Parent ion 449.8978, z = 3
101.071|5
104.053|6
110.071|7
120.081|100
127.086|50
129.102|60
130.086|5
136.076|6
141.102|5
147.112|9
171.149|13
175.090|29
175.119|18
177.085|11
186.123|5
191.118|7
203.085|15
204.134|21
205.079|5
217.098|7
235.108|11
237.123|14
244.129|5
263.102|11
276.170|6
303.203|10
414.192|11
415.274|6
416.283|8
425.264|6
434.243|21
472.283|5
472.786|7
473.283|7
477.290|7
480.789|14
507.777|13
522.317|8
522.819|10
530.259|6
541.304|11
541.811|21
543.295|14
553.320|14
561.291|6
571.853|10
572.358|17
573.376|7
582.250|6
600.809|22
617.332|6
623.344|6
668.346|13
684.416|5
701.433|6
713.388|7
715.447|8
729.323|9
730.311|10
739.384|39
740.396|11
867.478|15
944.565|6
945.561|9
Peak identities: 175.119 y1+ +R; 425.264 y3+ +HI; 553.320 y4+ +Q; 668.346 y5+ +D; 739.384 y6+ +A; 867.478 y7+ +K; 434.243 y7++; 507.777 y8++ +F; 543.295 y9++ +A; 600.809 y10++ +D; 263.102 b2+ +FD; 235.108 a2+; 101.071 Q immonium; 110.071 H immonium; 120.081 F immonium
Best match: FDAFKADQHIR
Confidence: secure
Also possible: n/a
Modifications: none; Calculated mass: 1346.6731 Da; Precursor mass error: -1.2 ppm; Intensity explained: 36%; Backbone bonds with an ion: 9 of 10; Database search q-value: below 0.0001; Taxon: Akkermansia muciniphila

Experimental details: The biological material was derived from Akkermansia muciniphila ATCC BAA-835. Experimental condition: strain: MucT (ATCC BAA-835); material: cells; medium: basal medium; treatment: vehicle control; time: 21 h. Digestion of the proteins employed trypsin. The fragmentation method was HCD, and the measurements were made on Orbitrap Exploris 480.